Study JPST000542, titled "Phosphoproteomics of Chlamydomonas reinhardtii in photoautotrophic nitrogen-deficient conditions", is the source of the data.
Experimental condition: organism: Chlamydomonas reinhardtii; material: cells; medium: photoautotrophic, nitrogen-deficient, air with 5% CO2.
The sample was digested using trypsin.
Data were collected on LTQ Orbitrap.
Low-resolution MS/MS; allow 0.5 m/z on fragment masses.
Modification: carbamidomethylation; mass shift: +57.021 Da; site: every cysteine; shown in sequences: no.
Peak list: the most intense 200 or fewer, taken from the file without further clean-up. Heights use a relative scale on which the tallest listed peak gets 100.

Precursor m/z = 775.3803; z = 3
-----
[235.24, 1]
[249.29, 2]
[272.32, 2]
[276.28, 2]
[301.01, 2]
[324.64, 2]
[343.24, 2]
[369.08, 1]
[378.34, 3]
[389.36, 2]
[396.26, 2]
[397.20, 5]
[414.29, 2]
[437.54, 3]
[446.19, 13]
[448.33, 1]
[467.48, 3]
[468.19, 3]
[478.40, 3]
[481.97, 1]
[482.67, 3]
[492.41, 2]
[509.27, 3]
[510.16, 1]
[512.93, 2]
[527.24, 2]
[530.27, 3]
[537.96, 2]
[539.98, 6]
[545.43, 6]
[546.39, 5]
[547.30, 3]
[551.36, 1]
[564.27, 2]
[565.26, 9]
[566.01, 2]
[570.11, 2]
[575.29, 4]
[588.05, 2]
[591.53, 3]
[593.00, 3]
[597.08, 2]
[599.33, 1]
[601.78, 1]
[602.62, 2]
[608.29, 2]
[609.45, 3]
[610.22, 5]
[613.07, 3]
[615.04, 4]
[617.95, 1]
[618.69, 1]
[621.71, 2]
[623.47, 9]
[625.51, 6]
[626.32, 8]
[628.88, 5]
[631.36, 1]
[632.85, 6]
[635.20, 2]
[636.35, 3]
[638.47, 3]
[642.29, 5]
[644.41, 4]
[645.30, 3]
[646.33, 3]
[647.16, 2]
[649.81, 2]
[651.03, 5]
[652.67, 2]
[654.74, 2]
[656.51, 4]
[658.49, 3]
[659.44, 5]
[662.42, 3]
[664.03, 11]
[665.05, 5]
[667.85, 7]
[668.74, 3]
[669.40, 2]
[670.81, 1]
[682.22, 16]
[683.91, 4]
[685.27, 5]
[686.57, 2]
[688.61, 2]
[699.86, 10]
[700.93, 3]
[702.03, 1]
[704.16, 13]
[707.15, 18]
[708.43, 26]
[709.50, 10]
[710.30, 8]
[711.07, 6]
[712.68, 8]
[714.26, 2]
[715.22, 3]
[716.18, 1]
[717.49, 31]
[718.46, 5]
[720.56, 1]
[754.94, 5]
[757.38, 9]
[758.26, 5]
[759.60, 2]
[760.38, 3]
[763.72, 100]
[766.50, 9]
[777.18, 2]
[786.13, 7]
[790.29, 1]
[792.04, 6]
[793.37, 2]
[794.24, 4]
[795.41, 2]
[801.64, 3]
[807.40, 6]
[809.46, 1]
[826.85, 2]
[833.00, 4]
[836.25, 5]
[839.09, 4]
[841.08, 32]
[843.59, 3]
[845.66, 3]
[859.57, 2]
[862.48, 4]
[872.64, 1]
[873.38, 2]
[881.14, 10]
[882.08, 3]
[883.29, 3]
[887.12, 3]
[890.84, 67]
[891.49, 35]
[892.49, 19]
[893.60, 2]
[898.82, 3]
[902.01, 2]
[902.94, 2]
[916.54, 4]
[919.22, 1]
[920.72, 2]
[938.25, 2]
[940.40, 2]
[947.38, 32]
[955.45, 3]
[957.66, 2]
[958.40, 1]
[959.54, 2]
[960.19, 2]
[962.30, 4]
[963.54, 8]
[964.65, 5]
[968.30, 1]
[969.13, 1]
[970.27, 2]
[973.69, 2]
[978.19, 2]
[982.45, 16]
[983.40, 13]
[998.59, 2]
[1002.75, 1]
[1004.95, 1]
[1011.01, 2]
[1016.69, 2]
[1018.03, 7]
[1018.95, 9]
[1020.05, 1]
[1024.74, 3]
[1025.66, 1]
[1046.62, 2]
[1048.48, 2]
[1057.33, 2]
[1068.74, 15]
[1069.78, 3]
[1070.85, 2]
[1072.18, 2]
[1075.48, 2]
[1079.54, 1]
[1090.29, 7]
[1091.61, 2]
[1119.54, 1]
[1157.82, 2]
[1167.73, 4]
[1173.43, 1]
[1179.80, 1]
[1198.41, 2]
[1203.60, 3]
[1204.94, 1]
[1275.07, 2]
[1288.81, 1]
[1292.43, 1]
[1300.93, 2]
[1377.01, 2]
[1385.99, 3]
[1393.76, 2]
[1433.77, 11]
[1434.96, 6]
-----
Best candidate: STTAALVDQHPLGAAPASAPS[Phospho]PGK, 0.98
Mods: phosphorylation on S21 | Precursor error: -0.8 ppm | Explained intensity: 36% | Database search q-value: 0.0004 | Neutral mass: 2323.119 Da
Explained peaks:
446.19 → y9(2+)
545.43 → b6
565.26 → y5
626.32 → b7-18
636.35 → y6
644.41 → b7
682.22 → b14(2+)
708.43 → b15-18(2+)
712.68 → y22(3+)
717.49 → b15(2+)
757.38 → b16-17(2+) or b16-18(2+)
841.08 → y17(2+)
890.84 → y18(2+)
891.49 → y9
892.49 → y9 isotope
947.38 → y19(2+)
963.54 → b21-98(2+)
982.45 → y20(2+)
1068.74 → y22(2+)
1203.60 → y13
1433.77 → b15
1434.96 → b15 isotope